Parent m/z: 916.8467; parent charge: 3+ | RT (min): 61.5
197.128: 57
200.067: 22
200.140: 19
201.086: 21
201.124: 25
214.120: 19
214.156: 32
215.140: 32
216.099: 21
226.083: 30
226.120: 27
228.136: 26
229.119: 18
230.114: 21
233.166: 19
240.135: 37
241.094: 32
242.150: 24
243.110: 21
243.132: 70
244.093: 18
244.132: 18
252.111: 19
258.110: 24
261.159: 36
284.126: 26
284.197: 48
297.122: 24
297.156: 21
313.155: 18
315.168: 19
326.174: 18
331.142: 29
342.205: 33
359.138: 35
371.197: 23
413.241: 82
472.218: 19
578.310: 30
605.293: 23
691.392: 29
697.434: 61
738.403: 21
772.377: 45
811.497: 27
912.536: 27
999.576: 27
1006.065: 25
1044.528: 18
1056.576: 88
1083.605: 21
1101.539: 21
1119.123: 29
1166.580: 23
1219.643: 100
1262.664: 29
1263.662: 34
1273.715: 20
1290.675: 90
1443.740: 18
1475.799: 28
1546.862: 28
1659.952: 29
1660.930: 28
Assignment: AVLEVAGVHNVLAK[+57.0215]AYGSTNPINVVR
Estimated probability: 0.40
Annotated peaks:
- y11, 1219.64
- y12, 1290.68
- y10, 1056.58
- b4, 413.24
- y6, 697.43
- b3, 284.20
- internal VLE, 342.21
- y21++, 1119.12
- y13, 1475.80
- y14, 1546.86
- y9, 999.58
- y8, 912.54
- internal VAG, 228.14
- y13++, 738.40
- y20++, 1083.61
- b13, 1273.72

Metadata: The sample was obtained from Escherichia coli. Protein cleavage by trypsin. The instrument was Q Exactive, and the fragmentation method was HCD.